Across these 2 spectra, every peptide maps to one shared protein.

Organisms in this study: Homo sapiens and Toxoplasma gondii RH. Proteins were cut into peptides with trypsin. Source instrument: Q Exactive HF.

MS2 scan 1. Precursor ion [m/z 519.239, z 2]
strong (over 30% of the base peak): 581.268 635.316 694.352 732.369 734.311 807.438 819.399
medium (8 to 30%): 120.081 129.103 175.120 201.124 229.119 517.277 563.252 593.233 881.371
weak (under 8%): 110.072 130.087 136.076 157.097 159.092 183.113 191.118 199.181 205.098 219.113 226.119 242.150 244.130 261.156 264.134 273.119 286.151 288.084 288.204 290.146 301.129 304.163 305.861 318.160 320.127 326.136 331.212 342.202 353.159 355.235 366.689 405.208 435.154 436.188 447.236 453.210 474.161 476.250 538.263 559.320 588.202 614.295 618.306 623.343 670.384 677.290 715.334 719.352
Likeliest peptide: GVFGDDWNK
Confidence: secure
Alternatives: none in contention
Peak labels:
  734.31 y(6)
  120.08 immonium F
  129.10 a(2)
  677.29 y(5)
  447.24 y(3)
  435.15 int(FGDD)
  261.16 y(2)
  157.10 b(2)
  474.16 int(GDDW)
  159.09 immonium W
  273.12 y(4)-NH3++
  304.16 b(3)
  288.08 int(GDD)
  130.09 y(1)-NH3
  320.13 int(FGD)
  244.13 y(2)-NH3
Probable second peptide in the scan: DILIQYDR/2 at m/z 518.28, with y(1) 175.12, b(2) 229.12, y(2) 290.15, b(3) 342.20, y(3) 453.21, y(4) 581.27, y(5) 694.35, y(6) 807.44

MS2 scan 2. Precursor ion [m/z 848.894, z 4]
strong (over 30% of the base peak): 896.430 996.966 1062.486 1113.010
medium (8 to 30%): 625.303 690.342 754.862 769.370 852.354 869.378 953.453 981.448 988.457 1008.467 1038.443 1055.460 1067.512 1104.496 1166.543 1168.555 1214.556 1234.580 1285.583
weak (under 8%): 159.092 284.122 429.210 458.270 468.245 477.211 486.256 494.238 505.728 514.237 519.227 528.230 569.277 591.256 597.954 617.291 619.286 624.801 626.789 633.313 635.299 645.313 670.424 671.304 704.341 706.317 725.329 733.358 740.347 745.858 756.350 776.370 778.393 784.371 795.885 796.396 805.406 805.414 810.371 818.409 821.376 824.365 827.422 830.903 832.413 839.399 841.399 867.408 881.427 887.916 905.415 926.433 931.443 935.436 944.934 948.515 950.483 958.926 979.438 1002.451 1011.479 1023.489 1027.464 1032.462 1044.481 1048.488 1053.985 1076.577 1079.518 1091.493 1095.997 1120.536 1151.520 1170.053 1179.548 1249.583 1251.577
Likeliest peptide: QVEHPDYWLTMSNPWEIERPDC[Carbamidomethyl]TYAVR
Confidence: secure
Alternatives: none in contention
Peak labels:
  896.43 y(14)++
  1113.01 y(18)++
  996.97 y(16)++
  1062.49 y(17)++
  953.45 y(15)++
  1055.46 b(8)
  754.86 y(12)++
  1038.44 b(8)-NH3
  769.37 y(6)
  1104.50 y(18)-NH3++
  981.45 y(8)
  690.34 y(11)++
  869.38 b(7)
  852.35 b(7)-NH3
  988.46 y(16)-NH3++
  887.92 y(14)-NH3++
  597.95 y(14)+++
  1251.58 b(10)-H2O
  1027.46 a(8)
  1151.52 b(9)-NH3
  745.86 y(12)-H2O++
  944.93 y(15)-NH3++
  569.28 y(9)++
  626.79 b(10)-NH3++
  706.32 b(6)
  477.21 b(4)-NH3
  635.30 b(10)++
  494.24 b(4)
  519.23 b(8)-H2O++
  429.21 int(WEI)
  528.23 b(8)++
  159.09 immonium W

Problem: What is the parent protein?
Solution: Alpha-1,4 glucan phosphorylase (BN1205_094750, A0A125YFU7, Toxoplasma gondii).

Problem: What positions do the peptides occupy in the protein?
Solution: QVEHPDYWLTMSNPWEIERPDCTYAVR (218-244), GVFGDDWNK (458-466).

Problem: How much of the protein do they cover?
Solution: Of the 913 residues in the protein, the peptides cover 36, or 4%.